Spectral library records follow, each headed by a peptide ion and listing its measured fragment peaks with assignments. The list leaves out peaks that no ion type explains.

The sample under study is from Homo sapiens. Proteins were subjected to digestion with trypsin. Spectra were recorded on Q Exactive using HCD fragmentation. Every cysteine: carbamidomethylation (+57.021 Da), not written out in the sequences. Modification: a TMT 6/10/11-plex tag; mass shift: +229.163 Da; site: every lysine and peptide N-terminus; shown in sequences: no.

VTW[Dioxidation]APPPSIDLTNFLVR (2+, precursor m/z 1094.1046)
158.092 3 y1-NH3
175.119 22 y1
230.170 82 intact tag
257.161 6 y2-NH3
301.244 45 a1
320.124 4 TW[Dioxidation] internal
329.239 56 b1
363.167 3 TNF internal
402.291 4 a2
412.276 3 b2-H2O
413.203 4 PSID internal
430.286 20 b2
474.271 3 NFLV internal
476.250 3 LTNF internal
492.282 4 PPPSI internal
510.255 10 PPSID internal
534.342 6 y4
607.308 13 PPPSID internal
620.361 30 a3
630.346 10 b3-H2O
637.857 3 y11++
648.355 100 b3
686.384 12 y12++
691.398 51 a4
719.393 89 b4
749.431 6 y6
816.445 14 b5
862.514 63 y7
977.544 8 y8
1090.625 4 y9
1097.579 4 b8
1177.657 6 y10
1274.709 22 y11
1325.691 6 b10
1326.694 6 b10 isotope
1371.762 28 y12
1450.811 4 y13-H2O
1468.815 74 y13
1740.895 16 y15-NH3
1741.896 19 y15-NH3 isotope
1858.965 13 y16
Certainty: 90%